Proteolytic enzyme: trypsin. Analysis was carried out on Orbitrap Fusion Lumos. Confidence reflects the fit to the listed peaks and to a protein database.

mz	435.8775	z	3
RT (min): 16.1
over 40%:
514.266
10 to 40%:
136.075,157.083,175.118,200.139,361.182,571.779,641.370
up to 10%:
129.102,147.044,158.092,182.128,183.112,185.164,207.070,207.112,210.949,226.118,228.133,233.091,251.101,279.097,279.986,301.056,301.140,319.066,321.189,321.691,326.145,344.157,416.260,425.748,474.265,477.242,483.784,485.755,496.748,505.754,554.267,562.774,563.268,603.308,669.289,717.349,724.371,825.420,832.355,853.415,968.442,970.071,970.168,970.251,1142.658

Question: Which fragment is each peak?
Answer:
y1: 175.118
y3: 361.182
y4: 474.265
y5: 603.308
y6: 717.349
y8(2+): 485.755
y9(2+): 514.266
y10(2+): 571.779
b2: 279.097
b7: 832.355
y1-17: 158.092
y3-17: 344.157
y8-17(2+): 477.242
y9-17(2+): 505.754
y10-18(2+): 562.774
y10-17(2+): 563.268
a2: 251.101
imm(Y): 136.075

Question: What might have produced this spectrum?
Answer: YDGPRNELGER, almost certain

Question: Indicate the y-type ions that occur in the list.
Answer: y1, y3, y4, y5, y6, y8, y9 and y10.

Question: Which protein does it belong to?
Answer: MORN repeat-containing protein (SS50377_17979, V6LDT1), residues 16 to 26.